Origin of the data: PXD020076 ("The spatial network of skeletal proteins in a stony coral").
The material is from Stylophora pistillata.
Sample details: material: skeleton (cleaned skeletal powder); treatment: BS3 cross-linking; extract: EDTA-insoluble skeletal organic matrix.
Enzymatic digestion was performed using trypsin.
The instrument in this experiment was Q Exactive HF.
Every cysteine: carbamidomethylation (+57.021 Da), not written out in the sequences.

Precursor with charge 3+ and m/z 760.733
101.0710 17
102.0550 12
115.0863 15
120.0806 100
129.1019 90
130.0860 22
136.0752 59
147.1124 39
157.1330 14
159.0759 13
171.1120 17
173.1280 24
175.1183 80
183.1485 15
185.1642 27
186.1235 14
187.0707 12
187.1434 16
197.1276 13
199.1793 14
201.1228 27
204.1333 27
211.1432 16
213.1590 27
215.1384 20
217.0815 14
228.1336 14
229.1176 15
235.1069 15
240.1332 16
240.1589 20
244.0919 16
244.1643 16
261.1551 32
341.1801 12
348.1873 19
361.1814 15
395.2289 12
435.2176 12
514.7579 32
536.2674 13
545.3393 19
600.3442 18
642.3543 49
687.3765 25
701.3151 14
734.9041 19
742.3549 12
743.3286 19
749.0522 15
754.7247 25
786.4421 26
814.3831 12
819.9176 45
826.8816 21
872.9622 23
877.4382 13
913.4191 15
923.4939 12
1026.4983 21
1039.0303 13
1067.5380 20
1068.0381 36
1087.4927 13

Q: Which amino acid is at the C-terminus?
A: It is lysine (K).

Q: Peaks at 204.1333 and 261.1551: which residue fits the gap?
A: Gap 57.0218: glycine (G), residue mass 57.0215.

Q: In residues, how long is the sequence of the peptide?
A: 21 residues.

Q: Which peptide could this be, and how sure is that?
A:
1) VLTGRN[Deamidated]DRDLILTFETSSGGK, 98%

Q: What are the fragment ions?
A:
102.06 Imm-E
120.08 Imm-F
129.10 y1-H2O
130.09 y1-NH3
147.11 y1
159.08 internal TG
185.16 a2
186.12 y2-H2O
187.14 internal LT-CO
197.13 internal LT-H2O
201.12 internal DL-CO
204.13 y2
213.16 b2
215.14 internal LT
229.12 internal DL
261.16 y3
348.19 y4
435.22 y5
514.76 b9²⁺
536.27 y6
642.35 b6
734.90 b13²⁺
754.72 p-H2O³⁺
819.92 y15²⁺
872.96 b15²⁺
877.44 y16²⁺
913.42 y9
923.49 b16²⁺
1026.50 y10
1039.03 b19²⁺
1067.54 b20²⁺
1068.04 b20²⁺ iso1

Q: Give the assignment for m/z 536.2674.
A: For m/z 536.2674, the assignment is y6: the last 6 residues (TSSGGK), charge 1+.

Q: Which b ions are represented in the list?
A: b2, b6, b9, b13, b15, b16, b19 and b20.

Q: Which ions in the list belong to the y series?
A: y1, y2, y3, y4, y5, y6, y9, y10, y15 and y16.